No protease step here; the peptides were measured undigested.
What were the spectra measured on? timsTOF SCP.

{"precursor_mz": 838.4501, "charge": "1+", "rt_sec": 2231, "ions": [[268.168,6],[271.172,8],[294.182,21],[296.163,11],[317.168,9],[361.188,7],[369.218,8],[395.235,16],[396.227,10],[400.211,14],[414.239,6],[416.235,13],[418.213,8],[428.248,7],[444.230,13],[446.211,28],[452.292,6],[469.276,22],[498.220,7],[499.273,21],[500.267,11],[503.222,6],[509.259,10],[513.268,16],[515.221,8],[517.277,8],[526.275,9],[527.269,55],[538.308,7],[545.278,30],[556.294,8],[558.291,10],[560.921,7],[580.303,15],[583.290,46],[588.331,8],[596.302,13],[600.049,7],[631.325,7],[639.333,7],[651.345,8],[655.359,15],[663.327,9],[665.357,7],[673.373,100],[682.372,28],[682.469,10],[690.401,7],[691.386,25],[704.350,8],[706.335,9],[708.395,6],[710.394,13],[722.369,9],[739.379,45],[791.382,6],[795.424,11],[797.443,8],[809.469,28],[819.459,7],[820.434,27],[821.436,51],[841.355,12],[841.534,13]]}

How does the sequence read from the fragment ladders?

At charge 1+, a precursor m/z of 838.4501 gives a neutral mass of 837.443 Da.

y series (read from the C-terminus; start 19.018, water plus a proton):
y2 294.182: +275.164 = a gap, perhaps F + K
y3 395.235: +101.053 = T
y4 526.275: +131.040 = M
y5 583.290: +57.015 = G
y6 682.372: +99.082 = V
y7 739.379: +57.007 = G
What remains between the final y ion and the whole peptide (MH+)? 99.07 = V

The b ladder begins at 1.007 (a proton) and is read from the N-terminus:
b 444.230: +443.223 = a stretch that the mass alone does not identify
b 545.278: +101.048 = T
b 673.373: +128.095 = K
Remainder from the last b ion to MH+ minus water: 147.07 = F

The match is the peptide VGVGMTKF. Its calculated mass is 837.442 Da.

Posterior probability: 0.99
What each peak is: y2 at 294.182 | internal MTK at 361.188 | y3 at 395.235 | a5 at 416.235 | internal GMTK at 418.213 | b5 at 444.230 | y4-NH3 at 509.259 | a6 at 517.277 | y4 at 526.275 | b6-H2O at 527.269 | b6 at 545.278 | y5 at 583.290 | b7-H2O at 655.359 | y6-NH3 at 665.357 | b7 at 673.373 | y6 at 682.372 | y7-NH3 at 722.369 | y7 at 739.379 | p-H2O at 820.434 | p-NH3 at 821.436